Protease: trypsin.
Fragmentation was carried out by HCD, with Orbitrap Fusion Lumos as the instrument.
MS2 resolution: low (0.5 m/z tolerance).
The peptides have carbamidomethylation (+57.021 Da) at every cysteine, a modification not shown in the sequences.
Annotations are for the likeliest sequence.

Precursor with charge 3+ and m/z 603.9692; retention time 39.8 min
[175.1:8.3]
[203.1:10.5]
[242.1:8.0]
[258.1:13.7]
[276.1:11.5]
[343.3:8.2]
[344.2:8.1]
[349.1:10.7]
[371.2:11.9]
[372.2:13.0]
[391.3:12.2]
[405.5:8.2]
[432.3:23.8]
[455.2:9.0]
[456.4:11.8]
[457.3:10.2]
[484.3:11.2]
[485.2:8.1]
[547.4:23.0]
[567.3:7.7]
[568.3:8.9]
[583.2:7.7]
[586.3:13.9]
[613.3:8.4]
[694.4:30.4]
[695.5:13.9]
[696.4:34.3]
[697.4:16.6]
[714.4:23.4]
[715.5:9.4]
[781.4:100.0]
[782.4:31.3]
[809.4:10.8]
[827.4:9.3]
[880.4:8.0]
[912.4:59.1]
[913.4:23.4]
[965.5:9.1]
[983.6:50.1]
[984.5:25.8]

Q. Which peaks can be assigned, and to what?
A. 276.1: y2+ +EK, 432.3: y4+ +GV, 547.4: y5+ +D, 694.4: y6+ +F, 781.4: y7+ +S, 391.3: y7++, 912.4: y8+ +M, 983.6: y9+ +A, 242.1: b2+ +LQ, 371.2: b3+ +E, 484.3: b4+ +L, 613.3: b5+ +E, 714.4: b6+ +T, 827.4: b7+ +I, 258.1: y2-H2O+, 965.5: y9-H2O+, 696.4: b6-H2O+, 809.4: b7-H2O+, 880.4: b8-H2O+, 343.3: a3+, 695.5: y6+ isotope, 715.5: b6+ isotope, 782.4: y7+ isotope, 913.4: y8+ isotope, 984.5: y9+ isotope

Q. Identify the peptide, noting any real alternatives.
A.
  LQELETIAMSFDGVEK, very strong

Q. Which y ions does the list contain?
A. y2, y4, y5, y6, y7, y8 and y9.